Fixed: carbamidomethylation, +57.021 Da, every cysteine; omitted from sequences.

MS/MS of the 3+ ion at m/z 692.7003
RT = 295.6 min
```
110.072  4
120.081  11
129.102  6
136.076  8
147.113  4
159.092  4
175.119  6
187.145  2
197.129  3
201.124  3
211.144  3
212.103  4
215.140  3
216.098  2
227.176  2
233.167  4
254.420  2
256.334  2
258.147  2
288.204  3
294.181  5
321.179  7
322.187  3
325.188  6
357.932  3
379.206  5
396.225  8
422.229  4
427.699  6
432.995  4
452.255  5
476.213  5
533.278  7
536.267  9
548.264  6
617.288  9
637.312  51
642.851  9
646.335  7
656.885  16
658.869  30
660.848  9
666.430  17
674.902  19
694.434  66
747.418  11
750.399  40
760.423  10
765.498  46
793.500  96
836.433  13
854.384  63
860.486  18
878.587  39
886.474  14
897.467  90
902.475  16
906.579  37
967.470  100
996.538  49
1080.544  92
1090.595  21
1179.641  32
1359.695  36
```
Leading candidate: LQHCLSDLLVFLTNTSSK
Match confidence: confident, 99%
PTMs: only the fixed ones | Elemental formula: C91H150N24O29S | Calculated monoisotopic mass: 2075.0721 Da | Mass error: +3.3 ppm | Observed mass: 2075.079 Da | Residues the ladder does not order: L1-H3, C4-D7
Ions assigned:
m/z 147.113: y_1
m/z 321.179: y_3
m/z 422.229: y_4
m/z 536.267: y_5
m/z 637.312: y_6
m/z 750.399: y_7
m/z 897.467: y_8
m/z 996.538: y_9
m/z 379.206: b_3
m/z 854.384: b_7
m/z 427.699: b_7^2+
m/z 967.470: b_8
m/z 1080.544: b_9
m/z 1179.641: b_10
m/z 129.102: y_1-H2O
m/z 660.848: y_12-NH3^2+
m/z 760.423: y_14-H2O^2+
m/z 187.145: int LT-CO
m/z 197.129: int LT-H2O
m/z 201.124: int LS
m/z 215.140: int LT
m/z 216.098: int TN
m/z 227.176: int LL
m/z 110.072: immonium H
m/z 120.081: immonium F

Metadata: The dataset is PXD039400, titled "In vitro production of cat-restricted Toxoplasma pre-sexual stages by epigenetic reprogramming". The study's record names Homo sapiens and Toxoplasma gondii RH. Sample conditions: strain: RH AP2XII-1 mAID / AP2XI-2 mAID; material: infected human foreskin fibroblast cells; genotype: AP2XII-1 and AP2XI-2 conditional double knockdown (auxin-inducible degron); treatment: indole-3-acetic acid (AP2 depletion); time: 48 h; medium: DMEM with 10% fetal bovine serum. Proteins were cut into peptides with trypsin. Data acquired on Q Exactive HF.